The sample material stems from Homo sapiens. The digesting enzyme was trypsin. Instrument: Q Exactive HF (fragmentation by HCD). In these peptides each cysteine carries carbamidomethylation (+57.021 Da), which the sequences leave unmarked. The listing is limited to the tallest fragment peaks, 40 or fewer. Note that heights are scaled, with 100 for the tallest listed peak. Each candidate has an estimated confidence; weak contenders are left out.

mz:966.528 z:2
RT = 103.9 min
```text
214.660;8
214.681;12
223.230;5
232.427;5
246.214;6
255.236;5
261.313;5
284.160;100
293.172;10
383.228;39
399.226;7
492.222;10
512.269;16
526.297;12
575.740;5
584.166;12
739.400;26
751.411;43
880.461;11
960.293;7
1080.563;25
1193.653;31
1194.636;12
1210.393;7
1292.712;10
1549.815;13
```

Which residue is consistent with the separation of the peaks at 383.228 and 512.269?
Gap: 129.041 | Match: glutamate (E) | Residue mass: 129.043

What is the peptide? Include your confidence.
(+42.01)-AK(+42.01)VEQVLSLEPQHELK (very strong)

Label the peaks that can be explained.
526.297 = y4; 751.411 = y6; 880.461 = y7; 1080.563 = y9; 1193.653 = y10; 1292.712 = y11; 1549.815 = y13; 284.160 = b2; 383.228 = b3; 512.269 = b4; 739.400 = b6; 399.226 = K(+42.01)VE internal; 492.222 = EPQH internal

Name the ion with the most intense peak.
m/z 284.160 is due to b2, that is, the first 2 residues (AK), charge 1+.

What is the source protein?
Vesicle-associated membrane protein-associated protein B/C (VAPB, O95292), residues 2 to 17.

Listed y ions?
y4, y6, y7, y9, y10, y11 and y13.

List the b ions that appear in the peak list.
b2, b3, b4 and b6.